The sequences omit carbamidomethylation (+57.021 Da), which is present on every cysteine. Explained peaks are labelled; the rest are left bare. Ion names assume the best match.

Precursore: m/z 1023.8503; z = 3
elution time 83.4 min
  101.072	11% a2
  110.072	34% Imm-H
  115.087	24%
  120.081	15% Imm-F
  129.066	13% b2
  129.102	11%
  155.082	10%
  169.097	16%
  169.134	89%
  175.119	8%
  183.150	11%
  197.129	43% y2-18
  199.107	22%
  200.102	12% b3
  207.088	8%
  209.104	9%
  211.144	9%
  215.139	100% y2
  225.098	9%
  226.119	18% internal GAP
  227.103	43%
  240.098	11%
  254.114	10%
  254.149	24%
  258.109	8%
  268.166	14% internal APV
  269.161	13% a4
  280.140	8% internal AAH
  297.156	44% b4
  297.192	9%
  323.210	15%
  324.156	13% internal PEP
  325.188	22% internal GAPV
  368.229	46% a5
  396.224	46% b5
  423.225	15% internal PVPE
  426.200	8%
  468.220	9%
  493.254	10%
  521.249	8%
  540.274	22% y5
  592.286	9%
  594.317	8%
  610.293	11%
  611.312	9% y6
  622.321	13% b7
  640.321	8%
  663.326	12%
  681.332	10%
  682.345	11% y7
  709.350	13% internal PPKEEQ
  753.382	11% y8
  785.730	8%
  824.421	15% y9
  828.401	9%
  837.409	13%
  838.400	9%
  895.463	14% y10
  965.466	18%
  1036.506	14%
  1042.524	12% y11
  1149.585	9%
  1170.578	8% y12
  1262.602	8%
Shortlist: {"AGAPVPEPPKEEQQQALEQFAAAAAHSTPV": 0.90}
Mods: none | Formula: C135H209N37O45 | Monoisotopic mass: 3068.5203 Da | Precursor error: +2.8 ppm | Protein match: Band 4.1-like protein 3 (EPB41L3, Q9Y2J2)

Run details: The sample was prepared from Homo sapiens. Recorded for this sample: material: primary macrophages; treatment: uninfected; time: 6 h; extract: phosphopeptide enrichment (iron affinity); method: Q Exactive positive DDA top10 HCD, 110 min gradient. Method used for fragmentation: HCD.